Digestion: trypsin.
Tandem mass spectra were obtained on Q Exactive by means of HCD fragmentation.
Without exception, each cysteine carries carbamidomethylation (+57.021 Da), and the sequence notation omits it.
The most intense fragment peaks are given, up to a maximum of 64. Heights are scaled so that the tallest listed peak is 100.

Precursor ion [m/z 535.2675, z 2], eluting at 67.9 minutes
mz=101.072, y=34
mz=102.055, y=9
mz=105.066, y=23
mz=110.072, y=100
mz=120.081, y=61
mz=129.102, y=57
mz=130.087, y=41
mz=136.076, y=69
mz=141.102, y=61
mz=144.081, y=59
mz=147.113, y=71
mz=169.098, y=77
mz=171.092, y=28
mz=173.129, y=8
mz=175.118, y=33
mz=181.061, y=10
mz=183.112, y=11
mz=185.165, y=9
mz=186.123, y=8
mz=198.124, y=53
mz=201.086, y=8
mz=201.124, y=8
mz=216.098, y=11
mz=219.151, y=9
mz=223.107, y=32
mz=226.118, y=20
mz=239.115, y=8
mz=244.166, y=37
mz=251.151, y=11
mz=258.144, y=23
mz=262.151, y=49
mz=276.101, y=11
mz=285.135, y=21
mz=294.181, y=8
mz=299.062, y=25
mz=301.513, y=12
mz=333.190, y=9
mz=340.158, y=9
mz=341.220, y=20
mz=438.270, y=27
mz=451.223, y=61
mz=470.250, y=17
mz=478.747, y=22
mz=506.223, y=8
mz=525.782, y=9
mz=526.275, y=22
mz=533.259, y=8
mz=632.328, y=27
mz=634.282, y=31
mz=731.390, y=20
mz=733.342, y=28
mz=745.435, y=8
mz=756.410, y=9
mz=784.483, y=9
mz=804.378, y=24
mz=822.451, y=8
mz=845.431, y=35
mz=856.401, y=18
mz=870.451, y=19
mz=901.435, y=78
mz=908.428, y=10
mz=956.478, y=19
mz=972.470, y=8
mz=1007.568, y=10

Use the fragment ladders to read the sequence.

The precursor is at m/z 535.2675, its charge is 2+, and its neutral mass is 1068.520 Da.

The y series is read from the C-terminus and starts from water plus a proton (19.018):
y1 175.118: +156.100 = R
y2 262.151: +87.033 = S
y4 506.223: +244.072 = possibly D + E, or M(+15.99) + P (order not shown)
y5 634.282: +128.059 = Q
y6 733.342: +99.060 = V
y7 804.378: +71.036 = A
y8 901.435: +97.057 = P
y9 972.470: +71.035 = A
From the last y ion to the whole peptide (MH+): 97.06 = P

Together the steps give PAPAVQ[gap 244.072]SR, with each open stretch written as its mass.

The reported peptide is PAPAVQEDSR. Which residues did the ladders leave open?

- ED: calculated 244.070, observed 244.072
The peptide's calculated mass is 1068.520 Da.

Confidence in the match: high
Peak identities: 101.072 [imm. Q]; 102.055 [imm. E]; 141.102 [a2]; 169.098 [b2]; 175.118 [y1]; 262.151 [y2]; 451.223 [y8 2+]; 506.223 [y4]; 634.282 [y5]; 733.342 [y6]; 804.378 [y7]; 901.435 [y8]; 972.470 [y9]